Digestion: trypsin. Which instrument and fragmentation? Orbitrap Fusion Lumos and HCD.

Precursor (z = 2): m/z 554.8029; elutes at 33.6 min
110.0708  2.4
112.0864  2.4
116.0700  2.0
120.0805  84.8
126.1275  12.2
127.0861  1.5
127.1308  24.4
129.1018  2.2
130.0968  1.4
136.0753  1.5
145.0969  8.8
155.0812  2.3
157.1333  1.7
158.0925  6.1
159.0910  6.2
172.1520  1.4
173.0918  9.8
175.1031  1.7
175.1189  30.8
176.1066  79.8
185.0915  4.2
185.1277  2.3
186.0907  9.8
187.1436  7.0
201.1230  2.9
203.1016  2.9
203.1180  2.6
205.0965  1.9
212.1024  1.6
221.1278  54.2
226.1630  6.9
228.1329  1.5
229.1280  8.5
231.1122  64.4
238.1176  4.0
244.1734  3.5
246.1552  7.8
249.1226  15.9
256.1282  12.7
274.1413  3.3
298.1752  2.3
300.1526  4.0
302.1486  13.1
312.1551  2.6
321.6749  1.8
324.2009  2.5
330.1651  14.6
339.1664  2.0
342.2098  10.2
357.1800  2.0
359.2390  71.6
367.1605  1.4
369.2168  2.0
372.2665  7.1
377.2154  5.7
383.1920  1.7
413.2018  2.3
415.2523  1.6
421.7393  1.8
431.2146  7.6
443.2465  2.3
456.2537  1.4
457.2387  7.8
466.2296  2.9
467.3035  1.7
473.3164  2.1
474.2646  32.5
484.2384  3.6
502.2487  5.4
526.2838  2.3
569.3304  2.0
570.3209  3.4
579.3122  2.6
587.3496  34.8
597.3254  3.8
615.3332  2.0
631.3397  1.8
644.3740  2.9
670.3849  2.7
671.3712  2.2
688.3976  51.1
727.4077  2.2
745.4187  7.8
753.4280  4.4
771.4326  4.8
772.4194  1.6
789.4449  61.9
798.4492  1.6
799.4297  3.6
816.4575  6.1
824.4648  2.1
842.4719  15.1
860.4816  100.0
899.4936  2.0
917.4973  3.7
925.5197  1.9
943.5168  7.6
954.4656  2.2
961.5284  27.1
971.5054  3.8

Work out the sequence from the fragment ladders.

Charge 2+ and m/z 554.8029 put the neutral mass of the precursor at 1107.591 Da.

y fragments, read from the C-terminus, starting with one water and one proton (19.018):
y1 175.1189: +156.1011 = R
y2 246.1552: +71.0363 = A
y3 359.2390: +113.0838 = L/I
y4 474.2646: +115.0256 = D
y5 587.3496: +113.0850 = L/I
y6 688.3976: +101.0480 = T
y7 789.4449: +101.0473 = T
y8 860.4816: +71.0367 = A
y9 961.5284: +101.0468 = T
MH+ exceeds the last y ion by 147.07, corresponding to F

Match = FTATTLDLAR, mass (calc.) = 1107.592 Da. Telling L from I takes more than these masses.

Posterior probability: 99%
Fragment assignments:
| m/z | ion |
|---|---|
| 112.0864 | Imm-R-NH3 |
| 120.0805 | Imm-F |
| 145.0969 | TA-CO internal |
| 155.0812 | TA-H2O internal |
| 157.1333 | LA-CO internal |
| 158.0925 | y1-NH3+ |
| 173.0918 | TA internal |
| 175.1189 | y1+ |
| 185.0915 | TT-H2O internal |
| 185.1277 | LA internal |
| 203.1016 | TT internal |
| 221.1278 | a2+ |
| 229.1280 | y2-NH3+ |
| 231.1122 | b2-H2O+ |
| 246.1552 | y2+ |
| 249.1226 | b2+ |
| 256.1282 | TAT-H2O internal |
| 274.1413 | TAT internal |
| 300.1526 | DLA internal |
| 302.1486 | b3-H2O+ |
| 312.1551 | TLD-H2O internal |
| 330.1651 | TLD internal |
| 342.2098 | y3-NH3+ |
| 359.2390 | y3+ |
| 421.7393 | y8-H2O++ |
| 431.2146 | TTLD internal |
| 443.2465 | TLDL internal |
| 456.2537 | y4-H2O+ |
| 457.2387 | y4-NH3+ |
| 474.2646 | y4+ |
| 570.3209 | y5-NH3+ |
| 587.3496 | y5+ |
| 670.3849 | y6-H2O+ |
| 671.3712 | y6-NH3+ |
| 688.3976 | y6+ |
| 771.4326 | y7-H2O+ |
| 772.4194 | y7-NH3+ |
| 789.4449 | y7+ |
| 842.4719 | y8-H2O+ |
| 860.4816 | y8+ |
| 943.5168 | y9-H2O+ |
| 961.5284 | y9+ |